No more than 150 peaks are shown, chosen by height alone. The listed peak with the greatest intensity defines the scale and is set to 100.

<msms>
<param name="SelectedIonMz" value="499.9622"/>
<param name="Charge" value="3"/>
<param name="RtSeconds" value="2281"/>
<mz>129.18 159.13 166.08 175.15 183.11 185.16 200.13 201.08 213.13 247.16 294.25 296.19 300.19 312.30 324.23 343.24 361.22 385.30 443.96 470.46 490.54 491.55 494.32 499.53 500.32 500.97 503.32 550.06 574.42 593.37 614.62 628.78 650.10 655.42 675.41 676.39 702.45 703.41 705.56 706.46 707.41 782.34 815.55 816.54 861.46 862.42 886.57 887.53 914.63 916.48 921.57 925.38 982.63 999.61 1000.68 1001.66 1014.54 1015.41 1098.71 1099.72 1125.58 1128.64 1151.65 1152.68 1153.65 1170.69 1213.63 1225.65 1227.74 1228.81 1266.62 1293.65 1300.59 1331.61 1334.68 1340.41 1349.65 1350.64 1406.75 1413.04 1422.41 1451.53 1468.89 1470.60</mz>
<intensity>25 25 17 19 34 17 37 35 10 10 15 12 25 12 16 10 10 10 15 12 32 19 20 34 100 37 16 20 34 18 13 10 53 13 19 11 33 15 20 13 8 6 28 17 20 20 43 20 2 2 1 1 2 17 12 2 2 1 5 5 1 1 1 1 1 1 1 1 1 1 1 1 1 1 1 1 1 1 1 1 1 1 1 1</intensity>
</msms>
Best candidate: AQAEVLALQASLRK [very strong]
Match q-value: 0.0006; Protein match: Transforming acidic coiled-coil-containing protein 3 (Tacc3, Q9JJ11); Observed mass: 1496.865 Da; Order not shown by the fragments: A1-Q2, S11-K14
Peaks accounted for:
129.18  y1-H2O
183.11  b2-NH3
200.13  b2
296.19  y8^3+
443.96  y8^2+
494.32  p-H2O^3+
503.32  y4
550.06  y10^2+
574.42  y5
614.62  y11^2+
650.10  y12^2+
655.42  a7
702.45  y6
703.41  y6 13C
815.55  y7
816.54  y7 13C
886.57  y8
887.53  y8 13C
982.63  y9-NH3
999.61  y9
1000.68  y9 13C
1098.71  y10
1227.74  y11

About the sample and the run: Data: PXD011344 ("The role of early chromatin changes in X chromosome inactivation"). Taxonomy: Mus musculus. Recorded for this sample: strain: TX1072 female embryonic stem cell line or derived clone; material: embryonic stem cell nuclear extract; extract: anti-FLAG immunoprecipitation, on-bead digest. Cleaved with trypsin. The instrument in this experiment was Orbitrap Fusion; ions were fragmented by HCD. MS2 resolution: low (0.5 m/z tolerance).